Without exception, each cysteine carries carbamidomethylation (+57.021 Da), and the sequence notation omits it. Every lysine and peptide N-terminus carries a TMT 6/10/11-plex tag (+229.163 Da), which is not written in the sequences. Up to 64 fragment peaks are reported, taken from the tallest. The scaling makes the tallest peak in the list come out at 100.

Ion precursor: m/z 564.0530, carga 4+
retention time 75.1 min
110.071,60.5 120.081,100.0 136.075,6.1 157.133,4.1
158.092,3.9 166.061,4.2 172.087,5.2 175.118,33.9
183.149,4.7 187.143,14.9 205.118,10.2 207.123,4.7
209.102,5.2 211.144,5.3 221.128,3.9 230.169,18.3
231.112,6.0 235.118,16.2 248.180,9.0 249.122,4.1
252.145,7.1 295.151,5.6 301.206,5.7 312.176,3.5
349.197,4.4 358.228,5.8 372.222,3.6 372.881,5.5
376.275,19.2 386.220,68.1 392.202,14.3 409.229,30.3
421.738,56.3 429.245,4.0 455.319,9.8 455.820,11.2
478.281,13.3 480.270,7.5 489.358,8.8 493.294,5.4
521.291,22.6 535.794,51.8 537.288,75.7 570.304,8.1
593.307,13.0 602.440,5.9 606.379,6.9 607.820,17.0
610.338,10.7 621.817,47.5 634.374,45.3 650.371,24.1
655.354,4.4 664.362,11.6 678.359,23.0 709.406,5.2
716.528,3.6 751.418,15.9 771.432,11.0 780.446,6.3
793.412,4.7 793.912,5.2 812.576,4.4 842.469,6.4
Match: GAYIHALDN[+0.9840]GLFTLGAPHR
Posterior probability: 0.98
Modifications: deamidation on N9
Explained intensity: 80%
Bonds covered: 17 of 18
From protein: Protein FRG1 (Frg1, P97376)
Location: 67-85
Species: Mus musculus
Stretches of unproven order: G1-A2
Peaks accounted for: 175.118 (y1); 312.176 (y2); 409.229 (y3); 205.118 (y3++); 480.270 (y4); 537.288 (y5); 650.371 (y6); 751.418 (y7); 358.228 (b2); 521.291 (b3); 634.374 (b4); 771.432 (b5); 386.220 (b5++); 842.469 (b6); 421.738 (b6++); 478.281 (b7++); 535.794 (b8++); 593.307 (b9++); 621.817 (b10++); 678.359 (b11++); 158.092 (y1-NH3); 295.151 (y2-NH3); 392.202 (y3-NH3); 793.412 (b13-H2O++); 493.294 (a3); 606.379 (a4); 207.123 (int. PH-CO); 209.102 (int. HA); 221.128 (int. FT-CO); 231.112 (int. FT-H2O); 235.118 (int. PH); 249.122 (int. FT); 110.071 (immonium H); 120.081 (immonium F); 136.075 (immonium Y); 230.169 (whole tag); 793.912 (b13-H2O++ isotope)

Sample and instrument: The sample is from Mus musculus. Experimental condition: material: CD4+ T cell blasts; extract: streptavidin affinity purification; mixed: p110δ-AviTag vs control pull-down, unstimulated vs TCR-stimulated. Proteolytic enzyme: trypsin. The measurements used Q Exactive Plus as the mass spectrometer and HCD for fragmentation.